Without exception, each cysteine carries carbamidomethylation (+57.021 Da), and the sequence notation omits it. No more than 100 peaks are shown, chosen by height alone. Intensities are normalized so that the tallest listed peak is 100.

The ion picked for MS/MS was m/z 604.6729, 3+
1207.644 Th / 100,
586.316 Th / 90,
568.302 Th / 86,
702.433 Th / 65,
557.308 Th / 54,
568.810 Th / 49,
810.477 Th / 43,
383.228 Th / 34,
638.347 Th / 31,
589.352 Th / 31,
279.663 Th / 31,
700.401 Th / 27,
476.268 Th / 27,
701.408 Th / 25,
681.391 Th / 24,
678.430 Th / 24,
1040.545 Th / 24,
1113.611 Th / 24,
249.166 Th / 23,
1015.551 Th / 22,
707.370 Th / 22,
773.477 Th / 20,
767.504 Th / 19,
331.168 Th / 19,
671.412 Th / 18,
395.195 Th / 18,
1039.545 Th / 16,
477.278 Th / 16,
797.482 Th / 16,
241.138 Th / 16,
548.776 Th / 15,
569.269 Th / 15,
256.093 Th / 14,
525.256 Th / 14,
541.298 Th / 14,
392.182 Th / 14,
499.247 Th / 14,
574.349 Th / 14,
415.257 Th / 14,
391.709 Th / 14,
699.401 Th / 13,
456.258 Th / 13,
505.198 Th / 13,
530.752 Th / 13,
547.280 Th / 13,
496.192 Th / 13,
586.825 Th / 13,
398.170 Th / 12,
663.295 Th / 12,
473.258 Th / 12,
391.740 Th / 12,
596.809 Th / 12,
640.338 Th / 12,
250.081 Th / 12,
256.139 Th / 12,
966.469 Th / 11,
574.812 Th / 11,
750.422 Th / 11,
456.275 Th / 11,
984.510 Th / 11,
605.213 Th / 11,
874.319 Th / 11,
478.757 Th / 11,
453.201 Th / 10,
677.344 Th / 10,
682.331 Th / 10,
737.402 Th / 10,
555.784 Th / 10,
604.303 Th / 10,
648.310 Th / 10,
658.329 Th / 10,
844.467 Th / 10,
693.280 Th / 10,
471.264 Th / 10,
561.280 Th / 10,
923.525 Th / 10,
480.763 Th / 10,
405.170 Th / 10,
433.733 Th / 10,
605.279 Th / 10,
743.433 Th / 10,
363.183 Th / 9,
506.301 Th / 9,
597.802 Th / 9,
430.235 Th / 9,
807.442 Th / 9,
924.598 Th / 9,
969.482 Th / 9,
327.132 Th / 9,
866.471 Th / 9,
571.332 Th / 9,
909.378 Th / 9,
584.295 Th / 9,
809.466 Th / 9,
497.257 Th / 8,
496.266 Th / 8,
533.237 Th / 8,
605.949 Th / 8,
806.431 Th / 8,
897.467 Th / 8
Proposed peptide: KEGTGILPGDAALIIDTK
Assignment confidence: 0.90
Modifications: none | Matched intensity: 28%
Marked peaks:
586.316: b6
568.302: b6-H2O
702.433: y6
557.308: y11++
589.352: y5
476.268: y4
681.391: b7-H2O
1113.611: y11
773.477: y7
1039.545: b11
699.401: b7
547.280: b12-NH3++
555.784: b12++
471.264: y9-H2O++
363.183: y3
571.332: y5-H2O

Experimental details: Sample source (organism): Akkermansia muciniphila ATCC BAA-835. For digestion, trypsin was used. For these measurements the instrument was timsTOF Pro.